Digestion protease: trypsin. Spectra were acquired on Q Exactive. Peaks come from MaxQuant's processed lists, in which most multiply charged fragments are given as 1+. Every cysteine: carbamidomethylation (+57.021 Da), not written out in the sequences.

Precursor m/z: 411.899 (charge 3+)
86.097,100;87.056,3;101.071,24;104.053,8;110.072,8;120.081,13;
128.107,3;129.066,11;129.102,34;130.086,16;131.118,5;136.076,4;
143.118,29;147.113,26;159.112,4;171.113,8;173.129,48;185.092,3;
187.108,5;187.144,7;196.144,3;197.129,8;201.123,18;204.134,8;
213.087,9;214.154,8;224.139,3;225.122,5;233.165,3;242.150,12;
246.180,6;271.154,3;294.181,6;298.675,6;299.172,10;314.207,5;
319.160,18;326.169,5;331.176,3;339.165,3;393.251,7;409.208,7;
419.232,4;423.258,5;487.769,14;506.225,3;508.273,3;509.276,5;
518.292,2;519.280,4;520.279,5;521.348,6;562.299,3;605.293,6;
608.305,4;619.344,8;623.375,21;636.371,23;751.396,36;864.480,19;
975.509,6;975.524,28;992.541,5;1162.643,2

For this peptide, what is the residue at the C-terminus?
K (lysine).

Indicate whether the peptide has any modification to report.
Yes, the peptide has deamidation on N6.

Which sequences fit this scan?
AGIQLN[+0.9840]DKFVK
Chance of being right: 99%

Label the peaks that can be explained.
  86.10 Imm-L/I
  101.07 a2
  120.08 Imm-F
  129.07 b2
  129.10 y1-H2O
  130.09 y1-NH3
  143.12 GI-CO internal
  147.11 y1
  171.11 GI internal
  197.13 y3²⁺
  214.15 a3
  224.14 b3-H2O
  242.15 b3
  246.18 y2
  299.17 GIQ internal
  393.25 y3
  487.77 y8-H2O²⁺
  506.23 N[+0.9840]DKF internal
  521.35 y4
  619.34 y5-NH3
  636.37 y5
  751.40 y6
  864.48 y7
  975.51 y8-NH3
  992.54 y8
  1162.64 y10

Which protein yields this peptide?
Glyceraldehyde-3-phosphate dehydrogenase (NEMVEDRAFT_v1g243086, A7S5Y2), residues 298 to 308.

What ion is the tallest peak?
m/z 86.097 is assigned as Imm-L/I, that is, the immonium ion of leucine or isoleucine.

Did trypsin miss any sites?
Total missed: 1 (after K8).

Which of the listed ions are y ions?
y1, y2, y3, y4, y5, y6, y7, y8 and y10.